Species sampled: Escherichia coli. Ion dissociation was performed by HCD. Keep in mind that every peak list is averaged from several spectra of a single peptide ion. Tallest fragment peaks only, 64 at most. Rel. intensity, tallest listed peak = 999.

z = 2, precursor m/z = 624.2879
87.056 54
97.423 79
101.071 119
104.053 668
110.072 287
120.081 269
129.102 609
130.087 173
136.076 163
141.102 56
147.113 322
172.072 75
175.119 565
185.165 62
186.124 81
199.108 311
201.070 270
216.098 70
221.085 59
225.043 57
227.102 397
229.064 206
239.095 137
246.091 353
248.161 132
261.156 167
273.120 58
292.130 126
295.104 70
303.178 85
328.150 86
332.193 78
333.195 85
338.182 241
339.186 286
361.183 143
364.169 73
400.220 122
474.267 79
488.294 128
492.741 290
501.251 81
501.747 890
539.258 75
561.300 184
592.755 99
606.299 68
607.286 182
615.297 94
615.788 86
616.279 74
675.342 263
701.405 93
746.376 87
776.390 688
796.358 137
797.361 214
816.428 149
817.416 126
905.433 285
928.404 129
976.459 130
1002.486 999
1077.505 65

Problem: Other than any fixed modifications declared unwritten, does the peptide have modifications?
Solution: Yes, namely deamidation on N10.

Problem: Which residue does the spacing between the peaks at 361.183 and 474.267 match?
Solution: The distance between the peaks is 113.084, which fits the residue mass of leucine or isoleucine (L/I), 113.084.

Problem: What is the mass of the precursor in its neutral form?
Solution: First m/z − 1.00728, then × 2: 1246.561 Da.

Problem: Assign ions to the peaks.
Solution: 175.119 = y1; 361.183 = y3; 474.267 = y4; 561.300 = y5; 675.342 = y6; 776.390 = y7; 905.433 = y8; 1002.486 = y9; 501.747 = y9²⁺; 246.091 = b2; 273.120 = y2-NH3; 492.741 = y9-H2O²⁺; 229.064 = b2-NH3; 199.108 = internal PE-CO; 216.098 = internal TN; 227.102 = internal PE; 328.150 = internal PET; 87.056 = Imm-N; 104.053 = Imm-M

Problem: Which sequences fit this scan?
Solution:
- MNPETNSIAN[+0.9840]R, 99%

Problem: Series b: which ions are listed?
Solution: b2.

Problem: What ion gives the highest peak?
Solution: Identity of m/z 1002.486: y9 - the last 9 residues (PETNSIANR), charge 1+.

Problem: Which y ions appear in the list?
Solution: y1, y3, y4, y5, y6, y7, y8 and y9.